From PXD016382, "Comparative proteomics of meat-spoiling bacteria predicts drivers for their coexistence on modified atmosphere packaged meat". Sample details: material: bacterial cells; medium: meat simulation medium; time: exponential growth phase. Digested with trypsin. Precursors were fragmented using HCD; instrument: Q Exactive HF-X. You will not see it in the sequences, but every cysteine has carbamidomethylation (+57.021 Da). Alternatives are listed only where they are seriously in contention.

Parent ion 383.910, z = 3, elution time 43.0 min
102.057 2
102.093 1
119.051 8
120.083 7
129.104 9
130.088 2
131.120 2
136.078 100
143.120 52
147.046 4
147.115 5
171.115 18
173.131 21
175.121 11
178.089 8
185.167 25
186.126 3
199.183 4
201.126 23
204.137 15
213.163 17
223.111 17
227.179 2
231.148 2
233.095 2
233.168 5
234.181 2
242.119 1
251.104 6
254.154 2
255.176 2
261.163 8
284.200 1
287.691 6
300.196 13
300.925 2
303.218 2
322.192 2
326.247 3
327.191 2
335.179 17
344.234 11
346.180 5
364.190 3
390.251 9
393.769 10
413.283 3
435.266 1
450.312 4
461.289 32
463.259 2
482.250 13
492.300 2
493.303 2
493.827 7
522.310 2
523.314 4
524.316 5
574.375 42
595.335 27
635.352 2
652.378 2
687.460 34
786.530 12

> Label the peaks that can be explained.
175.121 [y1], 303.218 [y2], 390.251 [y3], 461.289 [y4], 231.148 [y4 2+], 574.375 [y5], 287.691 [y5 2+], 687.460 [y6], 344.234 [y6 2+], 786.530 [y7], 393.769 [y7 2+], 450.312 [y8 2+], 493.827 [y9 2+], 251.104 [b2], 364.190 [b3], 463.259 [b4], 233.095 [b2-H2O], 346.180 [b3-H2O], 223.111 [a2], 435.266 [a4], 173.131 [SL-CO internal], 185.167 [LV-CO internal], 199.183 [IL-CO internal], 201.126 [SL internal], 213.163 [LV internal], 227.179 [IL internal], 300.196 [SLV internal], 326.247 [LVI internal], 413.283 [SLVI internal], 136.078 [imm(Y)]

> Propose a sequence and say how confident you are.
YSLVILASKR (90%); or YSLVIIASKR (10%)
I/L variants: identical fragment masses.

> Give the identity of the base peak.
m/z 136.078 is imm(Y): the immonium ion of tyrosine.

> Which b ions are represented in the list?
b2, b3 and b4.

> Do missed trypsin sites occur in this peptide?
No cut occurred after K9, so the count is 1.

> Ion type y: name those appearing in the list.
y1, y2, y3, y4, y5, y6, y7, y8 and y9.